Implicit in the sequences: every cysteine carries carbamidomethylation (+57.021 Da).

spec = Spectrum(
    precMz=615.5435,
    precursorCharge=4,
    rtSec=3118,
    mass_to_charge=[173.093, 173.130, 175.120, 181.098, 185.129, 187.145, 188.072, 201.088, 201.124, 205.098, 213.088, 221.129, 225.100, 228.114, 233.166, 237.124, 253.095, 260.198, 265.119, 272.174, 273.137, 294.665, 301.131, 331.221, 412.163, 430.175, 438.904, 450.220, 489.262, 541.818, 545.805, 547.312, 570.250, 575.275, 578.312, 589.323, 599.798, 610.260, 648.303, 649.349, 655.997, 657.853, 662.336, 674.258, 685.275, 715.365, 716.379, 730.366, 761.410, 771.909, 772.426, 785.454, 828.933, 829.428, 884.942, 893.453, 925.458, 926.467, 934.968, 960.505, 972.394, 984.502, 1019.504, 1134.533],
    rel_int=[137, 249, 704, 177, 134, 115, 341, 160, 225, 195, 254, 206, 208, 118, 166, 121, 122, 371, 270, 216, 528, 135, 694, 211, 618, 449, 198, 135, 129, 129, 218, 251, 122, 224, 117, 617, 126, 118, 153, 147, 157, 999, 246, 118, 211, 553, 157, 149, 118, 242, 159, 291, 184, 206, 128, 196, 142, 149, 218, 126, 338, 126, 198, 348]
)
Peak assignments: 173.130 [internal-SI-CO], 175.120 [y1], 201.124 [internal-SI], 225.100 [internal-HS], 253.095 [internal-DH], 273.137 [a2], 294.665 [y4^2], 301.131 [b2], 331.221 [y2], 412.163 [b3-H2O], 430.175 [b3], 438.904 [y10^3], 489.262 [y7^2], 545.805 [y8^2], 589.323 [y9^2], 657.853 [y10^2], 674.258 [b5], 685.275 [b11^2], 715.365 [y11^2], 771.909 [y12^2], 828.933 [y13^2], 829.428 [y13^2+i], 884.942 [y14-NH3^2], 893.453 [y14^2]
Leading candidate: HYEPM(ox)ENLDHSIFIEQERR (very high, 99%)
PTMs: oxidation on M5
Elemental formula: C106H159N31O35S
Calculated monoisotopic mass: 2458.1336 Da
Error: +4.6 ppm
Intensity explained: 52%
Bond coverage: 13 of 18
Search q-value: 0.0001
Precursor neutral mass: 2458.145 Da
Order not shown by the fragments: H1-Y2, P4-M5, F13-E15, Q16-E17

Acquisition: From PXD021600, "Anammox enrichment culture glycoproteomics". The study covers Candidatus Kuenenia stuttgartensis and Candidatus Brocadia sapporoensis. Proteins were digested with trypsin. Instrument: Q Exactive (fragmentation by HCD).